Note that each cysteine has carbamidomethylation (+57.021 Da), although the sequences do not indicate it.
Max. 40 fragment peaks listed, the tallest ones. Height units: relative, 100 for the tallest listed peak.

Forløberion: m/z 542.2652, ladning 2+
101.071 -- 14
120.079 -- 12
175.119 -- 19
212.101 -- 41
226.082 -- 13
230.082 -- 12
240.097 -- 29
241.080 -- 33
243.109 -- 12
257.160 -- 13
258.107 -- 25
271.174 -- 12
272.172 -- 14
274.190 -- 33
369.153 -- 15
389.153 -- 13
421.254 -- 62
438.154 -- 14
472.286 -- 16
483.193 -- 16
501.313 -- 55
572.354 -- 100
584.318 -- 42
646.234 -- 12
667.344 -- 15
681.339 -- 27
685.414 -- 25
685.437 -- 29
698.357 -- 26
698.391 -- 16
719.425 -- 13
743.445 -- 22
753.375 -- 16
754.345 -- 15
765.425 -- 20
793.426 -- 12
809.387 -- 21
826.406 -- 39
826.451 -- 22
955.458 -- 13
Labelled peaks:
421.254: y3
584.318: y4
826.406: y6
274.190: y2
241.080: b2-NH3
240.097: b2-H2O
681.339: y5-NH3
698.357: y5
258.107: b2
809.387: y6-NH3
175.119: y1
101.071: a1
257.160: y2-NH3
955.458: y7
646.234: b5-NH3
120.079: immonium F
243.109: internal QN
Match: QEQNYFVR
How sure: 99%
Modified residues: none
Monoisotopic mass: 1082.5145 Da
Precursor error: +1.2 ppm
Bond coverage: 7 of 7
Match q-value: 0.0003
Precursor neutral mass: 1082.516 Da
Order not fixed by the main ion series: none

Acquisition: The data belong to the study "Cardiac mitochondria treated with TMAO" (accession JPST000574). Species of origin: Mus musculus. Sample details: run type: fraction series; material: cardiac mitochondria; extract: SDS-PAGE in-gel tryptic digest. Digestion of the proteins employed trypsin. Acquisition was done on TripleTOF 5600.